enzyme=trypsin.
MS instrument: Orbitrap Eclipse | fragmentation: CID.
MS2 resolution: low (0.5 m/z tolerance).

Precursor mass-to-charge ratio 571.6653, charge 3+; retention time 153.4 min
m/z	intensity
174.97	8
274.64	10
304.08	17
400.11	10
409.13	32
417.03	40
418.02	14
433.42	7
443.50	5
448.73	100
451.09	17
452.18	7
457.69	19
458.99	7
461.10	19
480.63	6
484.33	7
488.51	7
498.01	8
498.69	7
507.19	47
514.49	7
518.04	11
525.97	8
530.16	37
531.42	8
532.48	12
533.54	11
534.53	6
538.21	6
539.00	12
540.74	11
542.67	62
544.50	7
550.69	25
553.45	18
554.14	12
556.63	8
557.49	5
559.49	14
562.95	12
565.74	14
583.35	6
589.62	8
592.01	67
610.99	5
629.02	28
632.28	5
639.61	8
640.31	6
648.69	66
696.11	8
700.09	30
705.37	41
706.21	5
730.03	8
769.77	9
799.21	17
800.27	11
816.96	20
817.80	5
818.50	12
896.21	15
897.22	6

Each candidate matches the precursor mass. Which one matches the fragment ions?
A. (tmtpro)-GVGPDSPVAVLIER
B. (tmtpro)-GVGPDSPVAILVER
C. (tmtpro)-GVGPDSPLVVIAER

It is A, (tmtpro)-GVGPDSPVAVLIER. Number of matched b and y ions: 14 for A, 12 for B and 11 for C.

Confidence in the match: 0.99
Ion assignments: 174.97 [y1], 304.08 [y2], 400.11 [y7++], 409.13 [b6++], 417.03 [y3], 418.02 [y3 isotope], 448.73 [y8++], 457.69 [b7++], 461.10 [b2], 498.01 [b8-H2O++], 507.19 [b8++], 518.04 [b3], 530.16 [y4], 542.67 [b9++], 565.74 [prec-H2O+++], 592.01 [b10++], 629.02 [y5], 639.61 [b11-H2O++], 648.69 [b11++], 696.11 [b12-H2O++], 700.09 [y6], 705.37 [b12++], 730.03 [b5], 769.77 [b13++], 799.21 [y7 or b6-H2O], 896.21 [y8], 897.22 [y8 isotope]